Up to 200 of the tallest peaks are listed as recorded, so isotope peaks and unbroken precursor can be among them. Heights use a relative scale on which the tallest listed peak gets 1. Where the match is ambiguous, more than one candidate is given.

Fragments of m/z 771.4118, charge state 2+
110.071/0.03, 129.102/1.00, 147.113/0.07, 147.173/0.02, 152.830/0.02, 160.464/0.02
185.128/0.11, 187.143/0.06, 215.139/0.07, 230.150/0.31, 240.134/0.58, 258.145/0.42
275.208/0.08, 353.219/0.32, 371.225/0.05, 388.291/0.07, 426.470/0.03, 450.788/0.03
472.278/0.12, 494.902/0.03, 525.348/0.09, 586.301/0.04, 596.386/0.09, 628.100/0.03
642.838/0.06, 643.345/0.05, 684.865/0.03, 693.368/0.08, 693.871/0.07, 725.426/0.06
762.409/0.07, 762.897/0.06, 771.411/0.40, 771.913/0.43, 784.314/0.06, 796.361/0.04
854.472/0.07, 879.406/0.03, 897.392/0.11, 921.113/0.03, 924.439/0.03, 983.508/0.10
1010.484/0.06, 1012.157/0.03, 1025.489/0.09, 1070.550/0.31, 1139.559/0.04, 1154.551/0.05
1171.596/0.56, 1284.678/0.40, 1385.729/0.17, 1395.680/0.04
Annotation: 147.113 y1; 275.208 y2; 388.291 y3; 525.348 y4; 596.386 y5; 725.426 y6; 854.472 y7; 983.508 y8; 1070.550 y9; 1171.596 y10; 586.301 y10++; 1284.678 y11; 642.838 y11++; 1385.729 y12; 693.368 y12++; 258.145 b2; 371.225 b3; 472.278 b4; 240.134 b2-H2O; 353.219 b3-H2O; 129.102 a1; 230.150 a2; 762.409 prec-H2O++; 762.897 prec-NH3++; 771.411 prec++; 187.143 int. TL-CO; 215.139 int. TL; 110.071 H immonium; 643.345 y11++ iso1; 693.871 y12++ iso1; 771.913 prec++ iso1
Possible identities: {"(cam)-VTLTSEEEAHLKK": 0.80, "anything else": 0.20}

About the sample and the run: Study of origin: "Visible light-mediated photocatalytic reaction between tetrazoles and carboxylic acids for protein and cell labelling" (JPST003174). Conditions of this sample: material: aldolase protein. Digestion: trypsin. Which fragmentation method? HCD.